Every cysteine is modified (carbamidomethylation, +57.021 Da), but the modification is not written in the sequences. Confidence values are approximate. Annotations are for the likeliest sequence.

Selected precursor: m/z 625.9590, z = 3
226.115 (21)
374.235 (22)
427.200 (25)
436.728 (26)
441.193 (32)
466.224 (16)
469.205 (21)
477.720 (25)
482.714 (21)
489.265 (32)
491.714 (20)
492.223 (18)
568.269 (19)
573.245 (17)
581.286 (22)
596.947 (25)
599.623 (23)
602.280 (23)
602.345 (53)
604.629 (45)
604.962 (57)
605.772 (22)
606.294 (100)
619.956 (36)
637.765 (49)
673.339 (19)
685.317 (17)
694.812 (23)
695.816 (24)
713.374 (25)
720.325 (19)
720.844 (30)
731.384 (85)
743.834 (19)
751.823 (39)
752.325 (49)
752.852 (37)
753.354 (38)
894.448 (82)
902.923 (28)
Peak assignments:
y_3 +LNK: 374.235
y_4 +D: 489.265
y_5 +I: 602.345
y_6 +E: 731.384
y_7 +Y: 894.448
y_12 2+: 752.852
y_15 2+ +GDK: 902.923
y_15 3+: 602.280
b_6: 606.294
b_8 2+ +M(+15.99)Q: 441.193
b_9 2+ +T: 491.714
b_10 2+ +Y: 573.245
b_11 2+ +E: 637.765
b_13 2+ +ID: 751.823
y_6-H2O: 713.374
y_11-NH3 2+: 695.816
y_12-H2O 2+: 743.834
b_5-H2O 2+: 226.115
b_9-H2O 2+: 482.714
b_12-H2O 2+: 685.317
p-CH4SO 3+: 604.629
p-H2O 3+: 619.956
p-CH4SO 3+ isotope: 604.962
b_13 2+ isotope: 752.325
y_12 2+ isotope: 753.354
Possible identities:
  AGDKPHM(+15.99)QTYEIDLNK: 99%
Formula: C80H126N22O28S
Monoisotopic mass: 1874.8833 Da
Mass error: -15.0 ppm
Matched intensity: 75%
Bonds covered: 9 of 15
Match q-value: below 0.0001
Precursor neutral mass: 1874.855 Da
Residues whose order the peaks leave open: G2-K4, P5-H6, M7-Q8, L14-K16

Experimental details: Digestion: trypsin. Data acquired on timsTOF Pro.